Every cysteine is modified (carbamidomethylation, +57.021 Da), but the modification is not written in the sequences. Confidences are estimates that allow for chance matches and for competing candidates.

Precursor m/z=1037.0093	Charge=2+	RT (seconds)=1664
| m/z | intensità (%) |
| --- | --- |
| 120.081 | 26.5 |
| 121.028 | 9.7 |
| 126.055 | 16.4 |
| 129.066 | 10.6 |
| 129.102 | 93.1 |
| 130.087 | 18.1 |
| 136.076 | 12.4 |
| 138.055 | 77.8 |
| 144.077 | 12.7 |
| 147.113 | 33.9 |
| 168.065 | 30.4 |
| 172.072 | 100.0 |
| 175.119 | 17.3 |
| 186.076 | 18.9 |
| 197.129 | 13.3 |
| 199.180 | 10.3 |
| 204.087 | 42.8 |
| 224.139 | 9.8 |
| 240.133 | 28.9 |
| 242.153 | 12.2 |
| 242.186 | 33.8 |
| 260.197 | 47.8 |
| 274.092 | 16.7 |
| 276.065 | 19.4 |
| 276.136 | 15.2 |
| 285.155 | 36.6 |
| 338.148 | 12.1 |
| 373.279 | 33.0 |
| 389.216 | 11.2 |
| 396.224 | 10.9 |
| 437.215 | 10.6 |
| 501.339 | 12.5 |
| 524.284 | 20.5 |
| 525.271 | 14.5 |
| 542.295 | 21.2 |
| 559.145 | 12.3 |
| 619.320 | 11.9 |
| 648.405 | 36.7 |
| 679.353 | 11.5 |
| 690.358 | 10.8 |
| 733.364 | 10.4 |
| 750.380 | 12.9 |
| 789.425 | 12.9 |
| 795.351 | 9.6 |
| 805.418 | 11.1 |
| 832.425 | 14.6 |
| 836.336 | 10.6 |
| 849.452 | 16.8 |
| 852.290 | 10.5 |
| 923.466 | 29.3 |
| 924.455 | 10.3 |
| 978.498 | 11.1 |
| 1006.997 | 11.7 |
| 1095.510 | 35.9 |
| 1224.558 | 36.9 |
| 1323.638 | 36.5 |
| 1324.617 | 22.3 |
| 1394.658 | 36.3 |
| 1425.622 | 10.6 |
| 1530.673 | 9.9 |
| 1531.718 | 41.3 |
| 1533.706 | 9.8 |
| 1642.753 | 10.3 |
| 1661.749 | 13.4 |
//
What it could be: {"[Carbamyl]-QLKEHAVEGDCDFQLLK": 0.80, "QLK[Carbamyl]EHAVEGDCDFQLLK": 0.10}
Positional isomers that this scan does not fully resolve.
Source protein: Alpha-2-HS-glycoprotein (AHSG, P02765)
Marked peaks (first sequence): {"y1+": 147.113, "y2+": 260.197, "y3+": 373.279, "y4+": 501.339, "y5+": 648.405, "y7+": 923.466, "y9+": 1095.510, "y10+": 1224.558, "y11+": 1323.638, "y12+": 1394.658, "y13+": 1531.718, "b1+": 172.072, "b2+": 285.155, "b4+": 542.295, "b5+": 679.353, "b6+": 750.380, "b7+": 849.452, "b8+": 978.498, "b12+": 1425.622, "y1-H2O+": 129.102, "y1-NH3+": 130.087, "y2-H2O+": 242.186, "y14-H2O+": 1642.753, "b3-NH3+": 396.224, "b4-H2O+": 524.284, "b4-NH3+": 525.271, "b6-NH3+": 733.364, "b7-NH3+": 832.425, "a1+": 144.077, "DC internal": 276.065, "FQ internal": 276.136, "EHA internal": 338.148, "FQL internal": 389.216, "EHAV internal": 437.215, "imm F": 120.081}

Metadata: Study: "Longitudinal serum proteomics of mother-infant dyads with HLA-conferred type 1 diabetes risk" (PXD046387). The sample was obtained from Homo sapiens. Sample conditions: material: serum; clinical group: HLA-conferred type 1 diabetes risk; time: time of delivery. Cleaved with trypsin. The mass spectrometer used was Q Exactive HF, with HCD as the fragmentation method.